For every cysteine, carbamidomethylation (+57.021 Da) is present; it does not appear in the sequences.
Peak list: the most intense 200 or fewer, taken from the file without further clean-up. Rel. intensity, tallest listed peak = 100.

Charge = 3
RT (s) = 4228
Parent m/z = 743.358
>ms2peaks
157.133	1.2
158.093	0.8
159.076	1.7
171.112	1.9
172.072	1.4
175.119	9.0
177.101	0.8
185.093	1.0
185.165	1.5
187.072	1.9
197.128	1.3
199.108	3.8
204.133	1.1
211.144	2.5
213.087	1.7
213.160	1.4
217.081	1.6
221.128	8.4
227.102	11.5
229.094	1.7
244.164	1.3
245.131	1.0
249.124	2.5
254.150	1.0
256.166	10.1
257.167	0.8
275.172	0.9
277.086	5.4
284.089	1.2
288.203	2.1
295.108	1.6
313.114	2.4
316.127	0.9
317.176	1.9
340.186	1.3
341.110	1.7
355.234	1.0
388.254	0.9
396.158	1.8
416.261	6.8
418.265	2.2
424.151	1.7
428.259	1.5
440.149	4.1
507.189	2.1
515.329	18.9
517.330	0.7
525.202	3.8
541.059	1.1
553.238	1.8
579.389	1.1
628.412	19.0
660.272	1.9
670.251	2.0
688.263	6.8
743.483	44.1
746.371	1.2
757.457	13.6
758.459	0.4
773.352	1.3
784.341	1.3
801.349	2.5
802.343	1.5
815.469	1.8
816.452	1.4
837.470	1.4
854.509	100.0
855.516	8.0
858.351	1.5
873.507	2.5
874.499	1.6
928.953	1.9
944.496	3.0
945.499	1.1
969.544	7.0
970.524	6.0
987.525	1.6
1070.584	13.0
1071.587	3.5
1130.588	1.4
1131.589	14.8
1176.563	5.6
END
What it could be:
1. TFM[Oxidation]EYLGNGETDPEIVQLR	99%
Mods: oxidation on M3; Theoretical neutral mass: 2227.0467 Da; Share of listed intensity explained: 67%; Bonds covered: 14 of 18; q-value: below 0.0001; Source protein: Serine hydroxymethyltransferase (SMACR_07643, A0A8S8ZYD5); Position in protein: 514-532; Protein's organism: Sordaria macrospora; Neutral mass: 2227.052 Da; Order not fixed by the main ion series: T1-F2, G7-E10
Fragment matches: 158.093 y1-NH3, 159.076 int GE-CO, 171.112 int LG, 172.072 int GN, 175.119 y1, 185.093 int DP-CO, 185.165 int IV-CO, 187.072 int GE, 199.108 int PE-CO, 213.087 int DP, 213.160 int IV, 217.081 int TD, 221.128 a2, 227.102 int PE, 229.094 int GNG, 249.124 b2, 277.086 int M[Oxidation]E, 288.203 y2, 340.186 int PEI, 396.158 b3, 416.261 y3, 424.151 int FM[Oxidation]E, 440.149 int M[Oxidation]EY, 507.189 b4-H2O, 515.329 y4, 525.202 b4, 628.412 y5, 660.272 a5, 670.251 b5-H2O, 688.263 b5, 757.457 y6, 758.459 y6 isotope, 773.352 a6, 801.349 b6, 854.509 y7, 855.516 y7 isotope, 969.544 y8, 1070.584 y9, 1071.587 y9 isotope
Probable co-eluting peptide: AALVWEEAQVLAGK/2 at m/z 742.91, with 204.133 y2, 256.166 b3, 275.172 y3, 355.234 b4, 388.254 y4, 1130.588 y10

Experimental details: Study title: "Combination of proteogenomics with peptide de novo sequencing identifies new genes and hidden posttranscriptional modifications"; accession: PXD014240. Organism(s): Sordaria macrospora. The sample: strain: R19027 (wild type); genotype: wild type; genome: PRJNA391581; material: mycelium; time: 7 days; medium: BMM liquid medium; method: trypsin digestion, pH 8. For digestion, trypsin was used.